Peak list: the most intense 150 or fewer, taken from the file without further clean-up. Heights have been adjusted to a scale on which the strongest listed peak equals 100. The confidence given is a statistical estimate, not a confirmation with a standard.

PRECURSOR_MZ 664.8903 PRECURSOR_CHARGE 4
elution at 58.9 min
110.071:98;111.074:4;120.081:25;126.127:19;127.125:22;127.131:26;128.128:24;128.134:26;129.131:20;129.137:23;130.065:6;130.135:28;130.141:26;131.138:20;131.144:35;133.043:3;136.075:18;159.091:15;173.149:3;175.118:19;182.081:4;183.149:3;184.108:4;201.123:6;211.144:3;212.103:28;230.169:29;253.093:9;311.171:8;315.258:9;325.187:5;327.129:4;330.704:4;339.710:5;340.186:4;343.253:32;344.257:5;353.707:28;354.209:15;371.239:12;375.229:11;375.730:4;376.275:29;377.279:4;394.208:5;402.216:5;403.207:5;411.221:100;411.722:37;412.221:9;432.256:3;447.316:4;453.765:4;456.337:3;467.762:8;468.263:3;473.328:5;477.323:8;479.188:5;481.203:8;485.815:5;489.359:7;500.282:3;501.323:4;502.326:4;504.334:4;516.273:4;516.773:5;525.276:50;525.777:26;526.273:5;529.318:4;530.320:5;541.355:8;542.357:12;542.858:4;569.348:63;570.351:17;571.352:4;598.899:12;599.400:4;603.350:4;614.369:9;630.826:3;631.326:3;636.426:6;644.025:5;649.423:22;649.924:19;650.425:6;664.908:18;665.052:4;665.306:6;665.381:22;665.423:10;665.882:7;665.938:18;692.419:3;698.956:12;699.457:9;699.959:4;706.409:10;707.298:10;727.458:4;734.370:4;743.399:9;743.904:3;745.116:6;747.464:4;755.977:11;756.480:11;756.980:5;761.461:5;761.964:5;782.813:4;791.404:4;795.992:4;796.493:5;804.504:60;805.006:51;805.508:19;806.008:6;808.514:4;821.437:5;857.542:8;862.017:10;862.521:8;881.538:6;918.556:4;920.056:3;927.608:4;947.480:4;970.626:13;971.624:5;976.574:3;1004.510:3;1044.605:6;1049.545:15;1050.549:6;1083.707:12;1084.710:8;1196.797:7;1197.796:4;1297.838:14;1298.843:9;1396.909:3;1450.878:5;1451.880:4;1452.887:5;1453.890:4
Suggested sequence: [TMT6plex]-IPEHDLDPNVTIILK[TMT6plex]EPVR
Reliability: high
PTMs: a TMT 6/10/11-plex tag on the N-terminus and a TMT 6/10/11-plex tag on K15
Formula: C115[13C]8H204N28[15N]2O34
Monoisotopic mass: 2655.5365 Da
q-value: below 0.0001
Protein's organism: Mus musculus
Marked peaks:
b5++ 411.221
H immonium 110.071
b3 569.348
y12++ 804.504
y12++ 13C 805.006
b7++ 525.276
b5++ 13C 411.722
tag reporter 131.144
b1 343.253
intact tag 230.169
b4++ 353.707
tag reporter 130.135
internal-PN 212.103
tag reporter 128.134
tag reporter 127.131
b7++ 13C 525.777
tag reporter 130.141
tag reporter 128.128
tag reporter 129.137
y9++ 649.423
tag reporter 127.125
tag reporter 131.138
tag reporter 129.131
y12++ 13C2 805.508
y1 175.118
tag reporter 126.127
y9++ 13C 649.924
b3 13C 570.351
b7 1049.545
b4++ 13C 354.209
y9 1297.838
y6 970.626
y7 1083.707
y10++ 698.956
y7++ 542.357
y8++ 598.899
y3 371.239
y11++ 755.977
y11++ 13C 756.480
b4 706.409
y13++ 862.017
internal-PEHDLD 707.298
a1 315.258
y9 13C 1298.843
internal-PNVT 412.221
internal-HD 253.093
y10++ 13C 699.457
internal-HDLD 481.203
a3 541.355
y5 857.542
y7 13C 1084.710
internal-PNV 311.171
y13++ 13C 862.521
b6++ 467.762
y8 1196.797
y12++ 13C3 806.008
internal-VT 201.123
y9++ 13C2 650.425
b7 13C 1050.549
y16++ 1044.605
y11++ 13C2 756.980
y12-NH3++ 13C 796.493
internal-PEHD 479.188
y6 13C 971.624
b1 13C 344.257
b5 821.437
b7-H2O++ 13C 516.773
y6++ 485.815
b5-H2O++ 402.216
y8++ 13C 599.400
internal-PN-CO 184.108
internal-DPN 327.129
y14++ 918.556
y12-NH3++ 795.992
y8 13C 1197.796
y10++ 13C2 699.959
b7-H2O++ 516.273
H immonium 13C 111.074
y11-NH3++ 747.464
b3 13C2 571.352
y7++ 13C 542.858
b6++ 13C 468.263
y10 1396.909
y4 500.282
b9++ 630.826
b9++ 13C 631.326

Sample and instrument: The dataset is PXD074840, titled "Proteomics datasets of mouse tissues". Organism of origin: Mus musculus. Recorded for this sample: strain: C57BL/6N; sex: male and female mixed in TMT set. Peptides were generated by digestion with trypsin. The fragmentation method was HCD, and the measurements were made on Orbitrap Exploris 240.